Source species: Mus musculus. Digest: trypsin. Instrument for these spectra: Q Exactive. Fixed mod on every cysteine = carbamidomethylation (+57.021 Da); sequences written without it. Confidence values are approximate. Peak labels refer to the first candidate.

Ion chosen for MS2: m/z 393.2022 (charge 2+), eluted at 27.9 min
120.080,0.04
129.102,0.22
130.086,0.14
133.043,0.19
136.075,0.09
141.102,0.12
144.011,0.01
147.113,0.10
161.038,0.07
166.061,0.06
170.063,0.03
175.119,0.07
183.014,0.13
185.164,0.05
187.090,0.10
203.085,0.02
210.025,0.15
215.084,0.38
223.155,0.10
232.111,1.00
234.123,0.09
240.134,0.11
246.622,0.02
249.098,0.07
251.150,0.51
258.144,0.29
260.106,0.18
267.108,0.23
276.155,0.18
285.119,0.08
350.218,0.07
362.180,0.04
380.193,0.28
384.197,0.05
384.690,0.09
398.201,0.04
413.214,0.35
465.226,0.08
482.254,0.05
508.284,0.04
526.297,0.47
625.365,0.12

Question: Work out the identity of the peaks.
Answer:
y1+	147.113
y5+	526.297
y6+	625.365
b2+	260.106
y1-H2O+	129.102
y1-NH3+	130.086
a1+	133.043
a2+	232.111
precursor-H2O++	384.197
precursor-NH3++	384.690
int(NAPP)	380.193

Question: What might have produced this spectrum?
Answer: CVNAPPK, 0.85